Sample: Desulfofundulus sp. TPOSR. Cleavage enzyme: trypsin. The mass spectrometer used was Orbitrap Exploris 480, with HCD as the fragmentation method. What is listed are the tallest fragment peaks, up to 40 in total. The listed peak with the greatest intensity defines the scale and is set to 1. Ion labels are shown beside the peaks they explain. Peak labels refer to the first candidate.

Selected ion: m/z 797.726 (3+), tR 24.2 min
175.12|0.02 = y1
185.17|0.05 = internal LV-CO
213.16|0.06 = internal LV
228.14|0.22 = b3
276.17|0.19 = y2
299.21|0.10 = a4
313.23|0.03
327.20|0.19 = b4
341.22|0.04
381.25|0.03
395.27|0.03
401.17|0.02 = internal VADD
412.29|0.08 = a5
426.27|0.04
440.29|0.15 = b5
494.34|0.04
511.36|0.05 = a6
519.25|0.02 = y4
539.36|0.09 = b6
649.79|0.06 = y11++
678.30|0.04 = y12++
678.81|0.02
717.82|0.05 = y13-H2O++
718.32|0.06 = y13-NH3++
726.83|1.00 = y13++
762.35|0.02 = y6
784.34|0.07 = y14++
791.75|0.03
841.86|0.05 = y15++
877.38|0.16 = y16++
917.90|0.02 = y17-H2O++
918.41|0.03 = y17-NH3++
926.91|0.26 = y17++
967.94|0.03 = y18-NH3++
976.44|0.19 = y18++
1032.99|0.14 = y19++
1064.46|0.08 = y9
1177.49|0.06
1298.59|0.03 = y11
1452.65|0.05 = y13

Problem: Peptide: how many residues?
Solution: It contains 23 residues.

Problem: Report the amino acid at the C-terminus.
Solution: Arginine, symbol R.

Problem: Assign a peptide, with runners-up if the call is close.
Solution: GGLVLVVADDPGPHSSQNEQDTR
Match confidence: 99%

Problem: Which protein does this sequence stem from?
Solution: Indolepyruvate oxidoreductase subunit IorA (GFC01_08635, A0A6N7IQJ6, Desulfofundulus thermobenzoicus), residues 99 to 121 (not unique: other genes encoding it, 1).

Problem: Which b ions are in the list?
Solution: b3, b4, b5 and b6.